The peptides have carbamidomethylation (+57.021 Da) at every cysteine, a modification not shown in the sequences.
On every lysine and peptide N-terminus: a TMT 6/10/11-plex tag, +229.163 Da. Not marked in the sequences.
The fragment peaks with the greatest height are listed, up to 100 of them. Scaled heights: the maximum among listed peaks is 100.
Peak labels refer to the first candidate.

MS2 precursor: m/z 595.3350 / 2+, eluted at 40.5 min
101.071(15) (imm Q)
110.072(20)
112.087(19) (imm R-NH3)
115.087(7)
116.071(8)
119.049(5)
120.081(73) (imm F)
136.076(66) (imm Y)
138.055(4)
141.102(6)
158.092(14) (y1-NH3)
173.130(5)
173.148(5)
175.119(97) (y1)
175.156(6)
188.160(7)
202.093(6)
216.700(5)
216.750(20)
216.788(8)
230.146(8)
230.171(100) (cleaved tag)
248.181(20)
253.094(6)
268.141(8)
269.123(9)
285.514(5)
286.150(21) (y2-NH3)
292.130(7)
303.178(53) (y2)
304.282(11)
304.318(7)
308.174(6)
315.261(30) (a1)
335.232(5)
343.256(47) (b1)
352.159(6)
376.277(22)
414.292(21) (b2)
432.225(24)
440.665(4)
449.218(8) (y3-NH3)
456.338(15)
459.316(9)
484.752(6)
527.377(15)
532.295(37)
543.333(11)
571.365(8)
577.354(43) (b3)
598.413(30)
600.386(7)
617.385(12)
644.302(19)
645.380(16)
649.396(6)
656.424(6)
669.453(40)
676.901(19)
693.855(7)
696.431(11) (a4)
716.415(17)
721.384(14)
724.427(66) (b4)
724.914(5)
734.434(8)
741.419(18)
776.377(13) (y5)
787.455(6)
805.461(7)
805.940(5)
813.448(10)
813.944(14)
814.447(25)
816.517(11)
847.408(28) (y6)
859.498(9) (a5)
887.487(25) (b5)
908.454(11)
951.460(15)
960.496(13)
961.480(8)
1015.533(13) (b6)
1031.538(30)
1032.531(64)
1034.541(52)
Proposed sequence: LAYFYQR
Reliability: secure
Molecular formula: C55[13C]4H85N12[15N]O13
Theoretical neutral mass: 1188.6494 Da
Error: +5.1 ppm
Backbone bonds with an ion: 6 of 6
Neutral mass: 1188.655 Da
Probably co-isolated: ILAAAFPARPDEQR, charge 3, m/z 595.34; its peaks: b2 456.338; b3 527.377; b4 598.413; y5 644.302; b5 669.453; b6 816.517

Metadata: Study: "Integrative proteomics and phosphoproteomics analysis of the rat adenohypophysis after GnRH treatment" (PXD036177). Sampled organism(s): Rattus norvegicus. Recorded for this sample: material: adenohypophysis; multiplexed conditions: negative control and GnRH (gonadorelin) treated. Proteolysis was carried out with trypsin. Tandem mass spectra were obtained on Q Exactive HF by means of HCD fragmentation.